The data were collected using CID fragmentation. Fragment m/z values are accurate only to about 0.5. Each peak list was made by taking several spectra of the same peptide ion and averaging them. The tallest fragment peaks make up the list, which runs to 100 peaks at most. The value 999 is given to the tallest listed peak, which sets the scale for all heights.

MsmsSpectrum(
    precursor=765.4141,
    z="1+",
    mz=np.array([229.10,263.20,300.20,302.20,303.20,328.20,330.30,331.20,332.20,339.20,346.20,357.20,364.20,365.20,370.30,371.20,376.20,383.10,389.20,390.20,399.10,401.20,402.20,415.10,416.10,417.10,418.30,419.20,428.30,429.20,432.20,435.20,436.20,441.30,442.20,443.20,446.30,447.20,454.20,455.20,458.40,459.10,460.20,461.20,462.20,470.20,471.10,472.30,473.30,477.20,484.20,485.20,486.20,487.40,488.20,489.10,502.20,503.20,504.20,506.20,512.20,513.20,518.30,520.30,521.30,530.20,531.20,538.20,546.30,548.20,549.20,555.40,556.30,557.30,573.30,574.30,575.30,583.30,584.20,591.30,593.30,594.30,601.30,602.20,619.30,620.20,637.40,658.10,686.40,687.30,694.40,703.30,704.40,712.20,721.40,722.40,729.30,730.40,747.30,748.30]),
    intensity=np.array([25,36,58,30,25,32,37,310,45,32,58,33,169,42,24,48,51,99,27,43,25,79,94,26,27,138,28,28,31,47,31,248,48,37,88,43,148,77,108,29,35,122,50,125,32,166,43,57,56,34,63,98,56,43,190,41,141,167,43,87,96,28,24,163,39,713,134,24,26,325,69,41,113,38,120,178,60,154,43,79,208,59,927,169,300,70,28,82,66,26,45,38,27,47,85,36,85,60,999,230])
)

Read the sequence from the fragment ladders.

The precursor is at m/z 765.4141, its charge is 1+, and its neutral mass is 764.407 Da.

The y series is read from the C-terminus and starts from water plus a proton (19.018):
y? 331.20: +312.18 = perhaps R + R
y? 446.30: +115.10 = D
y? 593.30: +147.00 = F
Difference between MH+ and the last y ion: 172.11 = a gap (could be A + T, or D + G, in either order)

b ions read from the N-terminal end; the starting point is a proton (1.007):
b? 435.20: +434.19 = a gap, left open
b? 548.20: +113.00 = L/I
b? 619.30: +71.10 = A
(MH+ - H2O) less the final b ion: 128.10 = K/Q

Reading, N- to C-terminus: (172.11 Da)FDLA(K/Q) (unresolved stretches are given as masses). I and L are not distinguished.

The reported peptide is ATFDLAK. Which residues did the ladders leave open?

172.11 Da is AT, whose residues add up to 172.085.
Its calculated mass is 764.407 Da, and the precursor gives 764.407.

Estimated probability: 95%
Ion assignments: {"y3+": 331.20, "b4-H2O+": 417.10, "b4-H2O+ isotope": 418.30, "b4+": 435.20, "b4+ isotope": 436.20, "y4+": 446.30, "a5+": 520.30, "b5-H2O+": 530.20, "b5-H2O+ isotope": 531.20, "b5+": 548.20, "b5+ isotope": 549.20, "y5+": 593.30, "y5+ isotope": 594.30, "b6-H2O+": 601.30, "b6-H2O+ isotope": 602.20, "b6+": 619.30, "b6+ isotope": 620.20, "p-H2O+": 747.30}